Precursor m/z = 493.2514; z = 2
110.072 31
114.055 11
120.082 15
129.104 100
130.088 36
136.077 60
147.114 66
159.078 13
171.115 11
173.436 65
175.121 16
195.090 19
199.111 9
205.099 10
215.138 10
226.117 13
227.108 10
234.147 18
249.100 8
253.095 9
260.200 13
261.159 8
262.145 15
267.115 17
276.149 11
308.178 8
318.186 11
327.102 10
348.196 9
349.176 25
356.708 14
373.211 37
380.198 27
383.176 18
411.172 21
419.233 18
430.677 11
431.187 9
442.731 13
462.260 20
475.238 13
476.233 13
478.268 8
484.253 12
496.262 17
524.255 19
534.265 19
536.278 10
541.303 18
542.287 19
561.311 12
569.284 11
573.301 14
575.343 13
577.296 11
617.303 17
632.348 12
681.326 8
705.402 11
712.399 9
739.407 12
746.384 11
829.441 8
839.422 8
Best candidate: TGDHILSDK (confident)
Modifications: none
Calculated mass: 984.4876 Da
Explained intensity: 36%
From protein: Cys/Met metabolism PLP-dependent enzyme (HMPREF0397_2022, D5RFN7)
Measured neutral mass: 984.488 Da
Stretches of unproven order: none
Annotated peaks:
110.072 → immonium H
129.104 → y1-H2O
130.088 → y1-NH3
147.114 → y1
159.078 → b2
262.145 → y2
348.196 → y6-NH3^2
349.176 → y3
356.708 → y6^2
411.172 → b4
442.731 → y8^2
462.260 → y4
484.253 → prec-H2O^2
524.255 → b5
575.343 → y5
712.399 → y6

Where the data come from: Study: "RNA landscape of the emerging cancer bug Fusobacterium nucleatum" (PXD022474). Sample species: Fusobacterium nucleatum subsp. nucleatum ATCC 23726. Recorded for this sample: strain: ATCC 23726. The proteins underwent trypsin digestion. How were the spectra acquired? On Orbitrap Fusion, using HCD.